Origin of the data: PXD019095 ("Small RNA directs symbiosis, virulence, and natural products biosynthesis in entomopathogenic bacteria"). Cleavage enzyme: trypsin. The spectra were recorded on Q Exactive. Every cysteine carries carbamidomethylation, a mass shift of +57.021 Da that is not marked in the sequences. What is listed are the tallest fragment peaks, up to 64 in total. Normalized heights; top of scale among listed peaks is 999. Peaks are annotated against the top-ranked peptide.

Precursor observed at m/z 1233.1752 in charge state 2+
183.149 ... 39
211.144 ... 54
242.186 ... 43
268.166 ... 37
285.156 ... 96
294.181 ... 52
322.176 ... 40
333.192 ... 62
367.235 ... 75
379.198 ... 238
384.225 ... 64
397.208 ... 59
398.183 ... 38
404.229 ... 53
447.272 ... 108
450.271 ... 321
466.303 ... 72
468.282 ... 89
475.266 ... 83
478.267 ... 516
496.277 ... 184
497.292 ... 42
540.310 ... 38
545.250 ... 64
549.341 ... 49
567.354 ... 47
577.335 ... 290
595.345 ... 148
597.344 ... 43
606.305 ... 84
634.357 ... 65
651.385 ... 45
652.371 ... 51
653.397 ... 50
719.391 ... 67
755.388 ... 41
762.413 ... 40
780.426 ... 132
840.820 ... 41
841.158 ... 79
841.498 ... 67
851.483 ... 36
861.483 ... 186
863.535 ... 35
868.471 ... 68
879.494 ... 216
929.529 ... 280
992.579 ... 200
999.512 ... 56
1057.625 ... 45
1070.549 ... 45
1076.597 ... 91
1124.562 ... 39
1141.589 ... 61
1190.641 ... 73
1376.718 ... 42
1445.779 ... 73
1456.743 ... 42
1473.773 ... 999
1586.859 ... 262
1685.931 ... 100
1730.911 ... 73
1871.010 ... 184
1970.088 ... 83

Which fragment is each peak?
333.19 = y2, 404.23 = y3, 475.27 = y4, 606.31 = y5, 719.39 = y6, 929.53 = y8, 1076.60 = y9, 1190.64 = y10, 1376.72 = y11, 1473.77 = y12, 1586.86 = y13, 1685.93 = y14, 1871.01 = y16, 1970.09 = y17, 397.21 = b4, 496.28 = b5, 595.35 = b6, 652.37 = b7, 780.43 = b8, 879.49 = b9, 992.58 = b10, 1456.74 = y12-NH3, 322.18 = b3-H2O, 379.20 = b4-H2O, 478.27 = b5-H2O, 577.34 = b6-H2O, 634.36 = b7-H2O, 762.41 = b8-H2O, 861.48 = b9-H2O, 468.28 = a5, 567.35 = a6, 183.15 = internal PI-CO, 211.14 = internal PI, 268.17 = internal PIG, 285.16 = internal VGQ, 367.24 = internal PIGV, 384.23 = internal VVGQ, 398.18 = internal PWN, 466.30 = internal PIGVV, 545.25 = internal PWNF, 597.34 = internal PLLMAA, 755.39 = internal PWNFPL

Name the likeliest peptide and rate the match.
EPIGVVGQVIPWNFPLLMAAWK
Probability correct: 99%

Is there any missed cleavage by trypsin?
None present.

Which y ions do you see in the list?
y2, y3, y4, y5, y6, y8, y9, y10, y11, y12, y13, y14, y16 and y17.

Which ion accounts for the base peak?
m/z: 1473.773 | Ion: y12 | Description: the last 12 residues (PWNFPLLMAAWK), charge 1+